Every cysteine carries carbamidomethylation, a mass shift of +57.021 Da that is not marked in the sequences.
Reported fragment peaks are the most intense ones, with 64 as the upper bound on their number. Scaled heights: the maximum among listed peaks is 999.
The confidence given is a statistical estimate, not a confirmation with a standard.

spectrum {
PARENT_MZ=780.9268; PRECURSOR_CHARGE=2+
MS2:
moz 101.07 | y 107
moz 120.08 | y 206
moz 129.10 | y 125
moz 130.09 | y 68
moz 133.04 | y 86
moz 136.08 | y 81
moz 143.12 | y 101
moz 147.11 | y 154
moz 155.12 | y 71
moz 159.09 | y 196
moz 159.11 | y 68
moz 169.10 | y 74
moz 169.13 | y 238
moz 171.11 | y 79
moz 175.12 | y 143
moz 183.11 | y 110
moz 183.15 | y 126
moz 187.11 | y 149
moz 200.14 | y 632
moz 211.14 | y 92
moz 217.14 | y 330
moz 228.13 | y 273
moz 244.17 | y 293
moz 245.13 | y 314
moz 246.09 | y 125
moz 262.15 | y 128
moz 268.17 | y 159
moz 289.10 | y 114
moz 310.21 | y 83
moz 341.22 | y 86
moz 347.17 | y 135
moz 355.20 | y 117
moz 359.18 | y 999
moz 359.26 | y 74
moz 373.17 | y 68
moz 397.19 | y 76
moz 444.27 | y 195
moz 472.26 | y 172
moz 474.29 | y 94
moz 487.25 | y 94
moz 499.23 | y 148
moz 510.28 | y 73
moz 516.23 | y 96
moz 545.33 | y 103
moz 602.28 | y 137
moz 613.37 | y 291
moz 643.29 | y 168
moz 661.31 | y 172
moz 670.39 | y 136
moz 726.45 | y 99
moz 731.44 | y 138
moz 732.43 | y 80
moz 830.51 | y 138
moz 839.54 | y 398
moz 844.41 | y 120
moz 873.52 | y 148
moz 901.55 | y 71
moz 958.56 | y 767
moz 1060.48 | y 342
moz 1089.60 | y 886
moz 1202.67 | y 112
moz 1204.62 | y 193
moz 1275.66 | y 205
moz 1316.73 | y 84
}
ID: LMNIMGAVSVADIVK 99%
Mods: none
Monoisotopic mass: 1559.8415 Da
Mass error: -1.6 ppm
Explained intensity: 42%
Backbone bonds with an ion: 9 of 14
Protein: CCT-beta (Tb11.42.0003, Q386W9)
Species: Trypanosoma brucei
Observed mass: 1559.839 Da
Labelled peaks: 147.11: y1, 359.26: y3, 474.29: y4, 545.33: y5, 830.51: y8, 958.56: y10, 1089.60: y11, 1316.73: y13, 245.13: b2, 359.18: b3, 472.26: b4, 129.10: y1-H2O, 130.09: y1-NH3, 643.29: b6-NH3, 217.14: a2, 444.27: a4, 228.13: internal-GAV, 373.17: internal-SVAD

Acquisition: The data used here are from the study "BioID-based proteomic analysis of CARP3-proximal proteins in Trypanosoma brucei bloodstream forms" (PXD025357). Sample origin: Trypanosoma brucei. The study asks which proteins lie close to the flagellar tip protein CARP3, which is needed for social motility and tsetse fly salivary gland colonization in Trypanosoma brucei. The sample: material: cells; time: bloodstream form. Enzyme: trypsin. Recorded on Q Exactive. Fragments with a clear isotope pattern were recalculated as singly charged ions.